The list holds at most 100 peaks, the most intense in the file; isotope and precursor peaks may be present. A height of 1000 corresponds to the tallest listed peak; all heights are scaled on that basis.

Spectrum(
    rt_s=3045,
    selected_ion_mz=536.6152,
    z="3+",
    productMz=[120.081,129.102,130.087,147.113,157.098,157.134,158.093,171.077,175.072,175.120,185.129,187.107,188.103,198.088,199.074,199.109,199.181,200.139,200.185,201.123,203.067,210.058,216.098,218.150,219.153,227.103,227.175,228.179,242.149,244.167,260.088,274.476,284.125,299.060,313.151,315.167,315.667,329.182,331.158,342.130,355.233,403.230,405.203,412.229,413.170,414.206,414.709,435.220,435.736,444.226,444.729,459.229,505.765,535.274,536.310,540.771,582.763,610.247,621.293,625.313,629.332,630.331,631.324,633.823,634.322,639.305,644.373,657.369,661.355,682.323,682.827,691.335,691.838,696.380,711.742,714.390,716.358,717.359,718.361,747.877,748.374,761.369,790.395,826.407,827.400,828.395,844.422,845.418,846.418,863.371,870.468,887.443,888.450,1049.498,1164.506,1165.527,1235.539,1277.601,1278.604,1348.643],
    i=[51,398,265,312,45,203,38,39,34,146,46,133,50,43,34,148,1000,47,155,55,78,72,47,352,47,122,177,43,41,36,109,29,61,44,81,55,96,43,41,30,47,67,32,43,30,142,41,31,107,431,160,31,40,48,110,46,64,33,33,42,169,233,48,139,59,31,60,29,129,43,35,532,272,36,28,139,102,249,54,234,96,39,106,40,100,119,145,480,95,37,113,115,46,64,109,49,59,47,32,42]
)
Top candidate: LLDK[+58.0055]YRPESTEAK
Reliability: likely, 75%
Other candidates: anything else, unlikely, 25%
Measured neutral mass: 1606.824 Da
Fragment assignments: 147.113 -> y1, 218.150 -> y2, 761.369 -> y7, 540.771 -> y9²⁺, 633.823 -> y10²⁺, 691.335 -> y11²⁺, 747.877 -> y12²⁺, 227.175 -> b2, 631.324 -> b10²⁺, 129.102 -> y1-H2O, 130.087 -> y1-NH3, 200.139 -> y2-H2O, 201.123 -> y2-NH3, 329.182 -> y3-H2O, 625.313 -> y10-NH3²⁺, 682.323 -> y11-H2O²⁺, 199.181 -> a2, 200.185 -> a2 isotope, 219.153 -> y2 isotope, 228.179 -> b2 isotope, 634.322 -> y10²⁺ isotope, 682.827 -> y11-H2O²⁺ isotope, 691.838 -> y11²⁺ isotope, 748.374 -> y12²⁺ isotope

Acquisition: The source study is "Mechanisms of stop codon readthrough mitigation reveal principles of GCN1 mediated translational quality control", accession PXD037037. The study's record names Caenorhabditis elegans and Homo sapiens. Cleavage enzyme: trypsin. The mass spectrometer used was Q Exactive HF, with HCD as the fragmentation method.